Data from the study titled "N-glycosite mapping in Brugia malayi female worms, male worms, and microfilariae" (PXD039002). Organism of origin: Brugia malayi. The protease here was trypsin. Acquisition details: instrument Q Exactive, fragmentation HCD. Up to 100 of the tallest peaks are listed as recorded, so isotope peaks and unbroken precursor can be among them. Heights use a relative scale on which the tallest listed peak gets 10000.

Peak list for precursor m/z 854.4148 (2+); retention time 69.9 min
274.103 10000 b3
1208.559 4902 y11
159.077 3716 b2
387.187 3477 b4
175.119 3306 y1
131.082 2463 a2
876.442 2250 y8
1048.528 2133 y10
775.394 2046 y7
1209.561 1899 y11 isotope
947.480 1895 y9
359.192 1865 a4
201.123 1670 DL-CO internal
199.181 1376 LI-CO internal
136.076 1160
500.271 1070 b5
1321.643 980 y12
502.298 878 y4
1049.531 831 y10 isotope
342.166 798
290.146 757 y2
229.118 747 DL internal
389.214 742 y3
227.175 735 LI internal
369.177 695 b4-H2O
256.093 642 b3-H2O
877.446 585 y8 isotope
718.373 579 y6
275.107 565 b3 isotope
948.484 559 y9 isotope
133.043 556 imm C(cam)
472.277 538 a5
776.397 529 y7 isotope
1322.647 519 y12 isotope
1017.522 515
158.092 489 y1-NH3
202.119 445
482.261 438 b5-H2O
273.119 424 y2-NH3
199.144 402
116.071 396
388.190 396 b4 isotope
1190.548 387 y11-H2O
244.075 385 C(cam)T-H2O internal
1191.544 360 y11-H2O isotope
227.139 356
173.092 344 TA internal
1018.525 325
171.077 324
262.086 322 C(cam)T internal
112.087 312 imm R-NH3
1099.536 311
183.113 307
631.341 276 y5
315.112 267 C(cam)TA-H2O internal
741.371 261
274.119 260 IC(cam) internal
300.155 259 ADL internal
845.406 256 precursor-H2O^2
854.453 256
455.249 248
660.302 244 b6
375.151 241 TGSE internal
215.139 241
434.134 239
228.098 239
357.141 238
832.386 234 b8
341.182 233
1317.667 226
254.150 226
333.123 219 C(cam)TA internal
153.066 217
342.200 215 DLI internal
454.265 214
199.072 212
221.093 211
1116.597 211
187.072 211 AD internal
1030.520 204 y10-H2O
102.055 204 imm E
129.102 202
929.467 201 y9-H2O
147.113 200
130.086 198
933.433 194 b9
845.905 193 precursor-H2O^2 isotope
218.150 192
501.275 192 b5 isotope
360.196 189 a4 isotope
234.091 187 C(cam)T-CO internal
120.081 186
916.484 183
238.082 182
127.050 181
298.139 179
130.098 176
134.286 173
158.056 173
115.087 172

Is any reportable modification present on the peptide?
Yes, namely carbamidomethylation on C6.

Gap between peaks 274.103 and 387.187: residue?
The residue mass of leucine or isoleucine (L/I) is 113.084, which matches the gap of 113.084.

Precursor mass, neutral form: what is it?
A neutral mass of 1706.815 Da follows from (m/z − 1.00728) × 2.

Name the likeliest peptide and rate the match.
1. SADLIC(cam)TATGSEIVDR: confident

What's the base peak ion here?
m/z 274.103 is assigned as b3, that is, the first 3 residues (SAD), charge 1+.